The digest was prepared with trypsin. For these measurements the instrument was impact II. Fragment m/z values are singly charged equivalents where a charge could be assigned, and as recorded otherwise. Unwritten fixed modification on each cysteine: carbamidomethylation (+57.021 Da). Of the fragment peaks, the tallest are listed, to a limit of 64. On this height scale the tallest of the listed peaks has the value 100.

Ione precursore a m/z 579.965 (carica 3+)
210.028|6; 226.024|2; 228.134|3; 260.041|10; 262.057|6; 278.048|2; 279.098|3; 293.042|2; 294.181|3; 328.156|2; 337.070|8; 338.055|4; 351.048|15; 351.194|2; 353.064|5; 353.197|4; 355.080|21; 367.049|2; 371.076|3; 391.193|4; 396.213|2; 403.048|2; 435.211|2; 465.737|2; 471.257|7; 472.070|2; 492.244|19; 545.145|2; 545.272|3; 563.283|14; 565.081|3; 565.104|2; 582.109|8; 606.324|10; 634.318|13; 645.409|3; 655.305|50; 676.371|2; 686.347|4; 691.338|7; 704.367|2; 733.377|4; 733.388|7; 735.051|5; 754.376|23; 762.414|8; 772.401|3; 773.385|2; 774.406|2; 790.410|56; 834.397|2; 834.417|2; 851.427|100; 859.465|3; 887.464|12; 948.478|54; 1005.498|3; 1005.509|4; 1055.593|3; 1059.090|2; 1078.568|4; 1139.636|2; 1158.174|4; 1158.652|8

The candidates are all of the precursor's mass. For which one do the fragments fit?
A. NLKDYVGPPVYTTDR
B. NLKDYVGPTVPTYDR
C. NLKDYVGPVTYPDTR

(A)

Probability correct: 0.99
What each peak is: 391.193 y3, 492.244 y4, 655.305 y5, 328.156 y5++, 754.376 y6, 851.427 y7, 948.478 y8, 1005.498 y9, 228.134 b2, 471.257 b4, 634.318 b5, 733.388 b6, 790.410 b7, 887.464 b8, 834.397 y7-NH3, 465.737 y8-H2O++, 772.401 b7-H2O, 773.385 b7-NH3, 606.324 a5, 762.414 a7, 859.465 a8, 279.098 int(DY), 294.181 int(PPV)